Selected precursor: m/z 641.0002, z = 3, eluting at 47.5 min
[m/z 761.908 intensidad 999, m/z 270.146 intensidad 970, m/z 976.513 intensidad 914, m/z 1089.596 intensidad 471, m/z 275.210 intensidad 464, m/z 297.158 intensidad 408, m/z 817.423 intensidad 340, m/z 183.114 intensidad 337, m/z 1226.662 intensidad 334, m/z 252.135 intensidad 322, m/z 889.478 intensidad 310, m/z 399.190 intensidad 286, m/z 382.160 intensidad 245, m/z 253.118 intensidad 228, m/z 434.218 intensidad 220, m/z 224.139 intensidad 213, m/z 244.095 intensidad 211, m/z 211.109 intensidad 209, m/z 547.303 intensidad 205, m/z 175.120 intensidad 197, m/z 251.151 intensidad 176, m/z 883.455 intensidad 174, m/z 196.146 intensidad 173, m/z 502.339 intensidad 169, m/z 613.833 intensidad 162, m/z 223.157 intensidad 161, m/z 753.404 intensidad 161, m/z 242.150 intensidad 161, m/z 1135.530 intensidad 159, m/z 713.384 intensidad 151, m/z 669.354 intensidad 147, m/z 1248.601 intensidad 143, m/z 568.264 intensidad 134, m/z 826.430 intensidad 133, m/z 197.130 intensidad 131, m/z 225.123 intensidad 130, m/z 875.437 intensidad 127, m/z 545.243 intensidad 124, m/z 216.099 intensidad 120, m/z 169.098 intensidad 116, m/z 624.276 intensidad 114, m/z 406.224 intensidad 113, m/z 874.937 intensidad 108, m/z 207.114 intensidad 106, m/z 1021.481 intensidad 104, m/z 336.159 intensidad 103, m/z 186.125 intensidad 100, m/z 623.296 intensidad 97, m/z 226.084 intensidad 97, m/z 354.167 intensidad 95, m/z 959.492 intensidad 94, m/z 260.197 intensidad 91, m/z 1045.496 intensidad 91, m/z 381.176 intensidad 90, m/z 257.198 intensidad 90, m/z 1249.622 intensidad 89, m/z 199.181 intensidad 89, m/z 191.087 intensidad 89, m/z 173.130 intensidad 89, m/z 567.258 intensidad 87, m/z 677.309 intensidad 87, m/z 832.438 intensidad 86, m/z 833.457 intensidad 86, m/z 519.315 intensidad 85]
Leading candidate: [Acetyl]-INEPAQHLSGTNDNIKK
Reliability: 0.45
Neutral mass: 1919.979 Da
Fragment assignments: 169.098 [internal PA], 216.099 [internal TN], 223.157 [internal HL-CO], 226.084 [internal NE-H2O], 242.150 [a2], 244.095 [internal NE], 251.151 [internal HL], 252.135 [b2-H2O], 253.118 [b2-NH3], 257.198 [y2-H2O], 270.146 [b2], 275.210 [y2], 297.158 [internal PAQ], 381.176 [b3-H2O], 382.160 [b3-NH3], 399.190 [b3], 434.218 [internal PAQH], 502.339 [y4], 547.303 [internal PAQHL], 613.833 [y11^2], 669.354 [y12-NH3^2], 713.384 [y13^2], 761.908 [y14^2], 817.423 [y15-H2O^2], 826.430 [y15^2], 874.937 [y16-NH3^2], 875.437 [y16-NH3^2 M+1], 883.455 [y16^2], 889.478 [y8], 959.492 [y9-NH3], 976.513 [y9], 1089.596 [y10], 1226.662 [y11]

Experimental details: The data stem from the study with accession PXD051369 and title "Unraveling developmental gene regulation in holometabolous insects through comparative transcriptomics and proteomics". Taxonomy: Bombyx mori. Sample conditions: material: whole animal; time: egg, freshly laid (white); stage: egg. The enzyme used for digestion was trypsin. Setup: Orbitrap Exploris 480, HCD.